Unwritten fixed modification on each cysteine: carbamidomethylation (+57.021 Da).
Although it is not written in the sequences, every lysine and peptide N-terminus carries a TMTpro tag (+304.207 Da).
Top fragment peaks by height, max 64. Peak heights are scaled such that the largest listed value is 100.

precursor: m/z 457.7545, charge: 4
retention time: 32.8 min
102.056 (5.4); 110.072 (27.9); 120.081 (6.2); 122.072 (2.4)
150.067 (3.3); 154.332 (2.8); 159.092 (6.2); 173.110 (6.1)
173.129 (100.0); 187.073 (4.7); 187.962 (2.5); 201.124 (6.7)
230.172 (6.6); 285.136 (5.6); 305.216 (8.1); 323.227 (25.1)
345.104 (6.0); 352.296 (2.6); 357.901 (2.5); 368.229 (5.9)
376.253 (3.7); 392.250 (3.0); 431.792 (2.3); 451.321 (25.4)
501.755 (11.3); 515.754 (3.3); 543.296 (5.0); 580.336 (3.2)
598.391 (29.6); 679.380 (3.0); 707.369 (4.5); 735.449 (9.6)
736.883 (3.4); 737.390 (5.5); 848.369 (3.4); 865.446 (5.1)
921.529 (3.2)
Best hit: SLGEESWHFK (secure, 99%)
PTMs: only the fixed ones; Molecular formula: C72[13C]14H128N16[15N]4O23; Theoretical neutral mass: 1826.9812 Da; Mass error: +4.2 ppm; Explained intensity: 36%; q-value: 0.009; Protein: Neural cell adhesion molecule 1 (Ncam1, P13595); Protein positions: 540-549; Taxon: Mus musculus; Observed mass: 1826.989 Da; Order taken from the database: L2-S6
Assigned peaks:
  451.321 y(1) +K
  598.391 y(2) +F
  735.449 y(3) +H
  368.229 y(3)(2+)
  921.529 y(4) +W
  392.250 b(1) +S
  102.056 imm. E
  110.072 imm. H
  120.081 imm. F
  159.092 imm. W
  305.216 tag ion

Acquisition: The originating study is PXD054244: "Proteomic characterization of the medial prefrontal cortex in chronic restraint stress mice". Species of origin: Mus musculus. Conditions of this sample: material: medial prefrontal cortex. Cleavage enzyme: trypsin. Data were collected on Orbitrap Fusion Lumos.